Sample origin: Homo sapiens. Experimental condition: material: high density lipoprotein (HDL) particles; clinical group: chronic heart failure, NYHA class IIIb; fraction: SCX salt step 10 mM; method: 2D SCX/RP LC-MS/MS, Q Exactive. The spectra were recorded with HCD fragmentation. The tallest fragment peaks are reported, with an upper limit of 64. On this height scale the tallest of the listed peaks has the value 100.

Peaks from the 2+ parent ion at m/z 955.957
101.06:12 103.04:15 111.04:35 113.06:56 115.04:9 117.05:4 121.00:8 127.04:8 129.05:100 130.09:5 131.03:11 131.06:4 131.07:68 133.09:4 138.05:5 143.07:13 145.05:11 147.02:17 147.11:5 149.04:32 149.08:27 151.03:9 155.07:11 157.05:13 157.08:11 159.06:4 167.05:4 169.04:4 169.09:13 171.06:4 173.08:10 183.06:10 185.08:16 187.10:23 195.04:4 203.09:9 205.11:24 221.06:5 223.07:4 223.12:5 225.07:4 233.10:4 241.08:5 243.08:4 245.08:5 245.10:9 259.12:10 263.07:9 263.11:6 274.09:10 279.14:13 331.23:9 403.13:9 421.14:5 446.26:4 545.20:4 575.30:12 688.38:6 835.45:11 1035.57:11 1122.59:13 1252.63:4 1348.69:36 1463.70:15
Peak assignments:
y1+ 147.11
y3+ 331.23
y4+ 446.26
y5+ 575.30
y6+ 688.38
y7+ 835.45
y9+ 1035.57
y10+ 1122.59
y12+ 1348.69
y13+ 1463.70
y1-NH3+ 130.09
b6-H2O+ 545.20
Top candidate: AAGTM(ox)DPESSIFIEDAIK
Certainty: confident, 99%
Elemental formula: C82H131N19O31S | Explained intensity: 15% | Bonds covered: 10 of 17 | Taxon: Homo sapiens | Observed mass: 1909.899 Da | Residues whose order the peaks leave open: A1-M5, P7-E8, S10-I11, A16-I17